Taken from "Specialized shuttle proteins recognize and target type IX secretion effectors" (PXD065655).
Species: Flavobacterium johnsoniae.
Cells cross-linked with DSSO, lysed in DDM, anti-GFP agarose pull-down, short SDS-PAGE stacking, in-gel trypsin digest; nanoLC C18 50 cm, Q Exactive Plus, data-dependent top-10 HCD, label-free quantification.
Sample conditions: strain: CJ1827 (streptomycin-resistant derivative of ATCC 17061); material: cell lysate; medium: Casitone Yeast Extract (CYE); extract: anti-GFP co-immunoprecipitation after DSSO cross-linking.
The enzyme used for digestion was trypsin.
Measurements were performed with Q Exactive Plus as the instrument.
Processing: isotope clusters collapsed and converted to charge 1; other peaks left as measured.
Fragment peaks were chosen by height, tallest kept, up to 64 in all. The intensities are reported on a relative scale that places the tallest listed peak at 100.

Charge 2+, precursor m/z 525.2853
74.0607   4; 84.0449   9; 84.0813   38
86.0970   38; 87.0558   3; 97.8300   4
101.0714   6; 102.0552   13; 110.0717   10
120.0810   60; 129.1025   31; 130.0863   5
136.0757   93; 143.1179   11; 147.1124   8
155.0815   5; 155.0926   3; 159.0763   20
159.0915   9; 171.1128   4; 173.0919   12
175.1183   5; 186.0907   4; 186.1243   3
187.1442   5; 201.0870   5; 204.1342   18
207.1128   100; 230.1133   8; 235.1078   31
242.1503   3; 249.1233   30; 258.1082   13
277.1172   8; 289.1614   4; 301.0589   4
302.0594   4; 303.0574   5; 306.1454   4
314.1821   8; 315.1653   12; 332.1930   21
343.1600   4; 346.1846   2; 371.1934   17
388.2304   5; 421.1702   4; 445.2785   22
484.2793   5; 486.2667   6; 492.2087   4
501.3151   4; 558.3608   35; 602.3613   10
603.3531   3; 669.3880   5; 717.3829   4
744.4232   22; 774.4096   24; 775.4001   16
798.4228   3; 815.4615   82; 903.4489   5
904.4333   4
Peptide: AYAE(cam)LLQGK
Est. probability: 90%
Modifications: carbamidomethylation on E4
Precursor error: +0.7 ppm
Backbone bonds with an ion: 7 of 8
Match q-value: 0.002
Measured neutral mass: 1048.556 Da
Stretches of unproven order: A1-Y2
Fragment ions:
- y1, 147.1124
- y2, 204.1342
- y3, 332.1930
- y4, 445.2785
- y5, 558.3608
- y6, 744.4232
- y7, 815.4615
- b2, 235.1078
- b3, 306.1454
- b4, 492.2087
- b8, 903.4489
- y1-H2O, 129.1025
- y1-NH3, 130.0863
- y2-H2O, 186.1243
- y3-H2O, 314.1821
- y3-NH3, 315.1653
- a2, 207.1128
- int(AE(cam)-CO), 230.1133
- int(LQ), 242.1503
- int(AE(cam)), 258.1082
- int(AE(cam)L), 371.1934
- int(YAE(cam)), 421.1702
- int(AE(cam)LL), 484.2793
- immonium Q-NH3, 84.0449
- immonium K-NH3, 84.0813
- immonium L/I, 86.0970
- immonium Q, 101.0714
- immonium Y, 136.0757